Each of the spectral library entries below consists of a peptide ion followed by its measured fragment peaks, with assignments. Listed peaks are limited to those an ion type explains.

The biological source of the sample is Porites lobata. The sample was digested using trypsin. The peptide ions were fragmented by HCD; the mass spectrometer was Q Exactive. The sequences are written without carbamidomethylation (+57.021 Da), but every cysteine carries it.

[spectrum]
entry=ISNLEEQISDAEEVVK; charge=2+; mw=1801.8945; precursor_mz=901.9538
mz,relative abundance,Annotation
129.102,16.9,y1-H2O
130.086,13.1,y1-NH3
147.113,21.7,y1
173.128,13.3,a2
183.113,9.9,b2-H2O
200.139,23.9,int(NL-CO)
201.087,11.3,int(AE)
201.123,23.8,b2
202.082,22.3,int(SN)
215.139,11.4,int(LE-CO)
228.134,27.3,int(NL)
229.118,11.6,int(EV)
243.134,22.2,int(LE)
246.181,23.3,y2
258.108,28.8,int(EQ)
297.156,27.6,b3-H2O
315.166,75.1,b3
357.176,14.8,int(NLE)
371.193,15.9,int(EQI)
400.255,24.0,a4
428.250,18.4,b4
444.211,21.7,int(SNLE)
474.292,16.7,y4
539.283,10.4,b5-H2O
557.292,14.5,b5
674.372,19.5,y6
789.400,16.7,y7
814.392,15.0,b7
876.430,100.0,y8
989.514,49.4,y9
1100.551,17.7,y10-NH3
1117.575,29.5,y10
1246.608,64.2,y11
1375.658,42.4,y12
Est. probability: 99%

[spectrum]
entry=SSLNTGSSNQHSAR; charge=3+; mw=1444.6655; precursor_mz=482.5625
mz,relative abundance,Annotation
101.071,14.3,immonium Q
110.072,9.8,immonium H
147.076,78.8,a2
157.061,14.1,b2-H2O
159.076,11.3,int(TG)
173.128,48.0,int(SL-CO)
175.071,74.8,b2
175.119,30.3,y1
183.113,16.8,int(SL-H2O)
188.103,27.3,int(NT-CO)
198.087,13.1,int(NT-H2O)
201.123,25.2,int(SL)
216.098,43.9,int(NT)
228.134,37.6,int(LN)
246.156,20.1,y2
270.145,61.7,b3-H2O
333.188,60.9,y3
400.194,32.2,y7++
443.709,39.5,y8++
463.215,19.0,y9-H2O++
463.709,19.9,y9-NH3++
470.247,62.2,y4
472.221,92.2,y9++
513.740,30.1,y10-H2O++
522.744,100.0,y10++
570.760,39.2,y11-H2O++
571.254,87.0,y11-NH3++
579.766,53.2,y11++
598.305,23.4,y5
627.797,13.2,y12-NH3++
636.307,17.1,y12++
712.349,22.2,y6
799.382,28.5,y7
886.410,23.6,y8
943.433,47.5,y9
1044.479,11.1,y10
Est. probability: 99%

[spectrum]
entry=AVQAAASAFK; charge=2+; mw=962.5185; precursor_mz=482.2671
mz,relative abundance,Annotation
72.081,43.9,immonium V
84.045,14.4,immonium Q-NH3
84.081,5.0,immonium K-NH3
101.071,41.0,immonium Q
120.081,6.3,immonium F
129.102,16.5,y1-H2O
130.086,5.7,y1-NH3
143.082,5.0,int(AA)
143.118,100.0,a2
147.113,16.7,y1
171.113,36.1,b2
172.108,4.3,int(QA-CO)
200.103,5.0,int(QA)
228.134,7.3,int(VQ)
277.155,6.6,y2-NH3
294.181,15.8,y2
299.171,16.0,b3
301.150,4.6,int(AAAS)
365.219,5.6,y3
370.208,3.9,b4
388.208,39.0,y8-H2O++
452.251,14.8,y4
523.287,13.5,y5
594.325,17.9,y6
665.362,25.0,y7
775.406,3.4,y8-H2O
776.394,12.1,y8-NH3
793.421,12.0,y8
Est. probability: 99%

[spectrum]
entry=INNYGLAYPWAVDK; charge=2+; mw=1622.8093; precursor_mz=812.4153
mz,relative abundance,Annotation
129.102,30.3,y1-H2O
130.086,17.0,y1-NH3
136.076,57.3,immonium Y
147.113,36.5,y1
211.107,14.7,b2-NH3
228.134,79.5,b2
262.140,26.0,y2
286.139,12.2,int(AVD)
335.134,12.7,int(NYG)
342.177,44.8,b3
355.177,19.9,int(PWA)
361.207,14.5,y3
432.246,20.6,y4
454.246,13.7,int(PWAV)
569.271,17.8,int(PWAVD)
715.377,100.0,y6
878.440,41.7,y7
949.477,43.0,y8
1119.583,67.0,y10
Est. probability: 99%

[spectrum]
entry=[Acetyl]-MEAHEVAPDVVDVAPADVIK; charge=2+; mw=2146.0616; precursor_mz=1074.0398
mz,relative abundance,Annotation
174.059,3.0,b1
209.103,3.9,int(AH)
260.197,10.6,y2
267.109,8.6,int(HE)
284.124,18.8,int(APD)
303.101,8.2,b2
338.146,7.0,int(EAH)
355.161,4.4,int(APAD)
359.265,9.8,y3
366.177,5.0,int(HEV)
374.137,5.1,b3
383.192,18.2,int(VAPD)
437.214,10.9,int(AHEV)
474.291,6.2,y4
483.202,16.7,a4
496.277,8.0,int(PADVI)
511.197,45.4,b4
526.251,8.9,int(PDVVD)
561.249,4.3,b10++
612.244,9.0,a5
624.371,2.9,y6-H2O
625.323,3.1,int(PDVVDV)
640.240,100.0,b5
642.382,60.5,y6
711.315,7.6,a6
713.419,29.9,y7
739.308,84.9,b6
810.345,90.9,b7
812.487,18.8,y8
887.473,11.5,y17++
922.992,3.1,y18++
927.514,11.4,y9
1022.425,6.5,b9
1026.581,6.4,y10
1065.033,3.7,precursor-H2O++
1121.492,6.6,b10
1125.652,6.9,y11
1220.564,7.1,b11
1240.676,3.3,y12
1335.588,12.2,b12
1337.731,77.8,y13
1408.769,46.0,y14
1434.656,10.8,b13
1505.694,21.5,b14
1507.847,22.3,y15
1636.879,13.2,y16
1788.809,3.9,b17
1887.875,3.6,b18
Est. probability: 99%